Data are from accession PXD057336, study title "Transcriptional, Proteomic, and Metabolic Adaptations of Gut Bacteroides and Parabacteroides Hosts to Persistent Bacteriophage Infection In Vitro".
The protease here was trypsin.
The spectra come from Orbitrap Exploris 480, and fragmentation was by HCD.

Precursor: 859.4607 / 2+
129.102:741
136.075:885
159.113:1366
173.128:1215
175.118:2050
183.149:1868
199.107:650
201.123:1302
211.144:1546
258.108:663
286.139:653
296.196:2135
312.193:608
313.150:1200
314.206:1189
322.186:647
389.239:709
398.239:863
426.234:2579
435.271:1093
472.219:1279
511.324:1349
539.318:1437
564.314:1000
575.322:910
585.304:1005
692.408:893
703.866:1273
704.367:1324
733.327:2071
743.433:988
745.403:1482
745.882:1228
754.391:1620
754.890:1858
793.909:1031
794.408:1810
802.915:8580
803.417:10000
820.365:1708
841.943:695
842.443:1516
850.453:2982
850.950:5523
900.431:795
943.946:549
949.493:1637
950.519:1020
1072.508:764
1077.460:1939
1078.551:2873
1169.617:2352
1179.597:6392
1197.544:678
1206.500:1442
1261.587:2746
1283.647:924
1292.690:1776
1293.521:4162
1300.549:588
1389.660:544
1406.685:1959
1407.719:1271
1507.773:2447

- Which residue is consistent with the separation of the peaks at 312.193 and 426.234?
  Observed 114.041, residue mass 114.043, matched to asparagine (N).

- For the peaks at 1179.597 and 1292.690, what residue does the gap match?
  Peak-to-peak difference 113.093; matches leucine or isoleucine (L/I), residue mass 113.084.

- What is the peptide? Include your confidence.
  - LPTNLTEEQKELFR - confident

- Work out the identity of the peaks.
  175.118	y1
322.186	y2
435.271	y3
564.314	y4
692.408	y5
1078.551	y8
1179.597	y9
1292.690	y10
703.866	y11++
1507.773	y12
754.391	y12++
802.915	y13++
211.144	b2
312.193	b3
426.234	b4
539.318	b5
1283.647	b11
745.882	y12-NH3++
793.909	y13-H2O++
794.408	y13-NH3++
183.149	a2
398.239	a4
511.324	a5
850.453	p-H2O++
850.950	p-NH3++
199.107	PT internal
258.108	EQ internal
313.150	PTN internal
704.367	y11++ M+1
754.890	y12++ M+1
803.417	y13++ M+1